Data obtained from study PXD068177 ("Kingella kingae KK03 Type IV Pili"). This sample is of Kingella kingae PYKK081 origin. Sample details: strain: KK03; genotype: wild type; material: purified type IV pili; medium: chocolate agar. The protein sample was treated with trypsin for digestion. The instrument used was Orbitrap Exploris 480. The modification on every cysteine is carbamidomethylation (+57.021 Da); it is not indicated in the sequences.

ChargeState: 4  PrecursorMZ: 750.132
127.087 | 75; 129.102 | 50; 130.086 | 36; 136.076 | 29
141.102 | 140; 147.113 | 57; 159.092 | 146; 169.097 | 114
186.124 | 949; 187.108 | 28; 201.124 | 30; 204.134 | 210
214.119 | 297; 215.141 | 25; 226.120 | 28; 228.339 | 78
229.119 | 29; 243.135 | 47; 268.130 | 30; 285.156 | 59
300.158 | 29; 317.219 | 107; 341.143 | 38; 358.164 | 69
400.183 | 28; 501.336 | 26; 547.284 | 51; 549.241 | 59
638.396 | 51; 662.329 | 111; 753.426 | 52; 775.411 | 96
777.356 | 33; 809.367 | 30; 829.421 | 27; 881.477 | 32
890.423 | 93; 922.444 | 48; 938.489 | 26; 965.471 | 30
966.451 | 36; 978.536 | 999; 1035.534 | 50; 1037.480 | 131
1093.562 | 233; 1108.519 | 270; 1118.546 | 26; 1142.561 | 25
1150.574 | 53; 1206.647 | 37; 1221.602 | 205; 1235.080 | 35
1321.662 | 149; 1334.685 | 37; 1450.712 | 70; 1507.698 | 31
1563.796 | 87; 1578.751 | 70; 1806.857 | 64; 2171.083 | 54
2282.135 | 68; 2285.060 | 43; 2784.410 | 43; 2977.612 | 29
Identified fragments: y1 at 147.11; y2 at 204.13; y3 at 317.22; y5 at 501.34; y6 at 638.40; y7 at 753.43; y8 at 881.48; y9 at 978.54; y10 at 1093.56; y10++ at 547.28; y11 at 1206.65; y12 at 1321.66; y13 at 1450.71; y14 at 1563.80; y18++ at 938.49; y21 at 2171.08; y26 at 2784.41; b2 at 214.12; b3 at 285.16; b4 at 400.18; y1-H2O at 129.10; y1-NH3 at 130.09; y2-NH3 at 187.11; y22-NH3 at 2282.14; b3-NH3 at 268.13; a2 at 186.12; internal DL-CO at 201.12; internal LE-CO at 215.14; internal PQ at 226.12; internal DL at 229.12; internal LE at 243.14; internal ADL at 300.16; internal DPQ at 341.14; internal PQDHA at 549.24; internal PQDHAI at 662.33; imm(W) at 159.09
Putative peptide: NVADLWQASHGAAILEDIDPQDHAIIGK (almost certain)
Mods: none | Elemental formula: C132H205N37O43 | Calculated mass: 2996.4992 Da | Share of listed intensity explained: 69% | Bond coverage: 18 of 27 | Taxon: Kingella kingae